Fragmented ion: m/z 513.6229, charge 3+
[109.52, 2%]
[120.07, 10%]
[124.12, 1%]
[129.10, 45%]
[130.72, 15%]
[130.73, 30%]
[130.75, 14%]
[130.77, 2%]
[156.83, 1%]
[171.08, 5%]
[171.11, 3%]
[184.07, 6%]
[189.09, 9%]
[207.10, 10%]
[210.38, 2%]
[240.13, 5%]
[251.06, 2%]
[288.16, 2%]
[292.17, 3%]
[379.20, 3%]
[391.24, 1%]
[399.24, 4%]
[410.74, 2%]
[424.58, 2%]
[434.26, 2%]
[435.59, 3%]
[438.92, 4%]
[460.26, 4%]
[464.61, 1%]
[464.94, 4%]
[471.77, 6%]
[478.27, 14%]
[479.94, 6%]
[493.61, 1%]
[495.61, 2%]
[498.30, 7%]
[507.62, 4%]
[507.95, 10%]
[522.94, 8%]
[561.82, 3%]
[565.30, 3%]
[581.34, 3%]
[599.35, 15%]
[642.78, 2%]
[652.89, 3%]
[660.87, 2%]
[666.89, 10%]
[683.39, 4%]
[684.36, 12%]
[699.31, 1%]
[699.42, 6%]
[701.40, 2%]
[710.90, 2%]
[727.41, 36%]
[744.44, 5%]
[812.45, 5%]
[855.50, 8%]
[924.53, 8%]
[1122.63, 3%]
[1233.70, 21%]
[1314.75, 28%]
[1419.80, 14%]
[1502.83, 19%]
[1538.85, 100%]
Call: [Acetyl]-SIRVTQKSYKVST - confident, 99%
Modifications: acetylation on the N-terminus
Formula: C67H115N19O22
Theoretical neutral mass: 1537.8464 Da
Share of listed intensity explained: 63%
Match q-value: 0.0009
Protein: Keratin, type II cytoskeletal 8 (KRT8, P05787)
Species: Homo sapiens
Observed mass: 1537.847 Da
Marked peaks: 120.07 = y1, 207.10 = y2, 434.26 = y4, 684.36 = y6, 812.45 = y7, 399.24 = b3, 498.30 = b4, 599.35 = b5, 727.41 = b6, 855.50 = b7, 471.77 = b8 2+, 1233.70 = b10, 666.89 = b11 2+, 1419.80 = b12, 189.09 = y2-H2O, 288.16 = y3-H2O, 1122.63 = y10-H2O, 581.34 = b5-H2O, 924.53 = b8-H2O, 1314.75 = b11-H2O, 701.40 = b12-H2O 2+, 699.42 = a6, 507.62 = prec-H2O 3+, 507.95 = prec-NH3 3+, 1538.85 = prec, 292.17 = internal YK, 379.20 = internal KSY, 391.24 = internal YKV, 478.27 = internal SYKV

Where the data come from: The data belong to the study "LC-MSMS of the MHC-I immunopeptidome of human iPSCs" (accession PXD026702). Organism: Homo sapiens. No digest: the peptides were measured without adding a protease. Spectra from Q Exactive HF.